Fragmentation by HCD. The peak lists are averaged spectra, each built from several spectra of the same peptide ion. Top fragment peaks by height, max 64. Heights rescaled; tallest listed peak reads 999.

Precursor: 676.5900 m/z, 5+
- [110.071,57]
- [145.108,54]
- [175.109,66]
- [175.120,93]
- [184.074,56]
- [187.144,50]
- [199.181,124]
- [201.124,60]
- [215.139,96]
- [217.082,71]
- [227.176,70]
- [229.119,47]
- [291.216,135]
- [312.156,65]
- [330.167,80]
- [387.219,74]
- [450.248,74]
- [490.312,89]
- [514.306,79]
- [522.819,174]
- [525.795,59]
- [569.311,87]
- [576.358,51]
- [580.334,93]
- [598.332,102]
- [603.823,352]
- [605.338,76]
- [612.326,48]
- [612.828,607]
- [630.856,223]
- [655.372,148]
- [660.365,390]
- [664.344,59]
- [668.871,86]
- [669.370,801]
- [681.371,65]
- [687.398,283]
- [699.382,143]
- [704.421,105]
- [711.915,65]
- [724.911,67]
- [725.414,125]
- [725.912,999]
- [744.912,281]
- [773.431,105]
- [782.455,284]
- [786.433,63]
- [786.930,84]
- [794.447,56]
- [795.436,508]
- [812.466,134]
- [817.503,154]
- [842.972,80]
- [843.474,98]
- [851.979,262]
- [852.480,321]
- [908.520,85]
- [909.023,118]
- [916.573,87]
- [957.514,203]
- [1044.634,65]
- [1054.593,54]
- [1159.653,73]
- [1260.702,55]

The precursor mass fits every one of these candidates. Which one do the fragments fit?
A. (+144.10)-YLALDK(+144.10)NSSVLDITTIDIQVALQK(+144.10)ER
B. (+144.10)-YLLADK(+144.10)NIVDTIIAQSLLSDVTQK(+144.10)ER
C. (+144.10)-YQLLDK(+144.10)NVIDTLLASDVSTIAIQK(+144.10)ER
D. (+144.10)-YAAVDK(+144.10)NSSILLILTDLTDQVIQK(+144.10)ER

Best fit: D
In terms of matched b and y ions, the counts are 4 for A, 4 for B, 4 for C and 24 for D.

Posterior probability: 99%
Peak identities: y_1 +R 175.120, y_3 +K(+144.10)E 576.358, y_4 +Q 704.421, y_5 +I 817.503, y_6 +V 916.573, y_7 +Q 1044.634, y_7²⁺ 522.819, y_8 +D 1159.653, y_8²⁺ 580.334, y_9 +T 1260.702, y_9²⁺ 630.856, y_10²⁺ +L 687.398, y_11²⁺ +D 744.912, y_12²⁺ +T 795.436, y_13²⁺ +L 851.979, y_14²⁺ +I 908.520, b_3 +(+144.10)-YAA 450.248, b_5 +VD 664.344, b_7²⁺ +K(+144.10)N 525.795, b_8²⁺ +S 569.311, b_9²⁺ +S 612.828, b_10²⁺ +I 669.370, b_11²⁺ +L 725.912, b_12²⁺ +L 782.455, y_7-NH3²⁺ 514.306, y_12-H2O²⁺ 786.433, y_12-NH3²⁺ 786.930, y_13-H2O²⁺ 842.972, b_9-H2O²⁺ 603.823, b_10-H2O²⁺ 660.365, int. LT-CO 187.144, int. IL-CO 199.181, int. SI 201.124, int. LT 215.139, int. TD 217.082, int. IL 227.176, int. DL 229.119, int. LTD-H2O 312.156, int. LTD 330.167, intact tag 145.108, y_13-H2O²⁺ isotope 843.474, y_13²⁺ isotope 852.480, y_14²⁺ isotope 909.023